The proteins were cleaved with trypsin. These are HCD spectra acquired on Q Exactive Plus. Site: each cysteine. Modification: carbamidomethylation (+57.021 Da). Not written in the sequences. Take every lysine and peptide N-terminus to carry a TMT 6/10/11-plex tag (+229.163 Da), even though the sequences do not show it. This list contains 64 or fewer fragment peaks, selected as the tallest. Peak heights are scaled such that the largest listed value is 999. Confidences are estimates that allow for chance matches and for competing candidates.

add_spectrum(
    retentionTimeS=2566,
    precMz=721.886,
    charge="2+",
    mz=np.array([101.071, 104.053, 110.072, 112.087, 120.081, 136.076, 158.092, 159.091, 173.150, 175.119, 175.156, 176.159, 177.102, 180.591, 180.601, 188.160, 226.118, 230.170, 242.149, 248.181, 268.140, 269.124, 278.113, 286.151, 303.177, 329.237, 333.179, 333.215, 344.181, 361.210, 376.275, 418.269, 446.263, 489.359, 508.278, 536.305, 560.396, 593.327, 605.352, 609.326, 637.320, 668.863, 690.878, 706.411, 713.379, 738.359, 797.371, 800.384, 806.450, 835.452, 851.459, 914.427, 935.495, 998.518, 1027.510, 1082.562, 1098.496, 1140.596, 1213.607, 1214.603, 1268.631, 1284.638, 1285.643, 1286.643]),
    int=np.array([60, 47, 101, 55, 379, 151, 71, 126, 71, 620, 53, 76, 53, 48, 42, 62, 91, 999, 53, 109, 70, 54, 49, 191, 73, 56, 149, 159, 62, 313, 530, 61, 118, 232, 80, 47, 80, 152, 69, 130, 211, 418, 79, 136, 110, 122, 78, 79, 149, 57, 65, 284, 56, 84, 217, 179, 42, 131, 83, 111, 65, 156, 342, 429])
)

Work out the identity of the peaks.
  175.119 y1 +R
  303.177 y2 +Q
  806.450 y6
  935.495 y7 +E
  1082.562 y8 +F
  361.210 b1 +M
  508.278 b2 +F
  637.320 b3 +E
  800.384 b4 +Y
  914.427 b5 +N
  1027.510 b6 +L
  1140.596 b7 +I
  158.092 y1-NH3
  286.151 y2-NH3
  333.215 a1
  609.326 a3
  713.379 precursor-NH3 2+
  101.071 immonium Q
  104.053 immonium M
  112.087 immonium R-NH3
  120.081 immonium F
  136.076 immonium Y
  230.170 cleaved tag

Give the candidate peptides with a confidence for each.
MFEYNLIQR - firm

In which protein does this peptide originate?
Phosphate acetyltransferase (E8L03_10970, A0ABX6NIH9), residues 377 to 385; number of other genes with the same peptide: 1.

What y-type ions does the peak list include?
y1, y2, y6, y7 and y8.

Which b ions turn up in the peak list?
b1, b2, b3, b4, b5, b6 and b7.